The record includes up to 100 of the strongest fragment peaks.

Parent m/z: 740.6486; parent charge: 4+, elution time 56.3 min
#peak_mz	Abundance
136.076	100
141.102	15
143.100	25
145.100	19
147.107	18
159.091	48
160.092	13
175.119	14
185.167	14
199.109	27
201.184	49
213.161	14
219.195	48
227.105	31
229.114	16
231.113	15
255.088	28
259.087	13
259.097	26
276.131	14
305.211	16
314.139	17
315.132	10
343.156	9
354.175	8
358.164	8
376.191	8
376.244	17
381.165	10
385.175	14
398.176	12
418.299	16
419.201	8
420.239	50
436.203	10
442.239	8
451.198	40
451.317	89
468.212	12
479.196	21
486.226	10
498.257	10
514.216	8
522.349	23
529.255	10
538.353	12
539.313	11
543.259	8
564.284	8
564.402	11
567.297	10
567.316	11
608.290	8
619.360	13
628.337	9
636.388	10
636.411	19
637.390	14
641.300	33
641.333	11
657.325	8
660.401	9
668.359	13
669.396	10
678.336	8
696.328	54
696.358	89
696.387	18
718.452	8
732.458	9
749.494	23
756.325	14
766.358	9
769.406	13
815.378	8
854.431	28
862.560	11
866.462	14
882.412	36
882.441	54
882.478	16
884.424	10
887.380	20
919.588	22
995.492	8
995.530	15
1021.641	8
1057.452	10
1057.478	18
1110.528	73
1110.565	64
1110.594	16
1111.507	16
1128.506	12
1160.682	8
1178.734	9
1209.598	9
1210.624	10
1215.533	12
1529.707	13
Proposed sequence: [iTRAQ8plex]-DFEWIDVFGAAPESATGLLNAK[iTRAQ8plex]
Certainty: 99%
Calculated monoisotopic mass: 2958.5588 Da
Mass error: +2.2 ppm
Explained intensity: 33%
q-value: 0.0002
Neutral mass: 2958.565 Da
Marked peaks: 451.317 (y1), 522.349 (y2), 636.388 (y3), 749.494 (y4), 862.560 (y5), 919.588 (y6), 420.239 (b1), 567.316 (b2), 696.358 (b3), 882.441 (b4), 995.530 (b5), 1110.528 (b6), 1209.598 (b7), 619.360 (y3-NH3), 732.458 (y4-NH3), 1160.682 (y9-H2O), 678.336 (b3-H2O), 539.313 (a2), 668.359 (a3), 854.431 (a4), 276.131 (internal FGA), 159.091 (immonium W), 305.211 (whole tag), 160.092 (immonium W M+1)

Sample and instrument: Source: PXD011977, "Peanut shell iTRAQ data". In terms of species, the sample is from Arachis hypogaea. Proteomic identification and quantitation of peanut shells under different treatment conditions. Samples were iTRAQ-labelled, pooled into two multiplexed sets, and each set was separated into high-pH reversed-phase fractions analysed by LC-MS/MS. The proteins underwent trypsin digestion. Data were collected on TripleTOF 5600.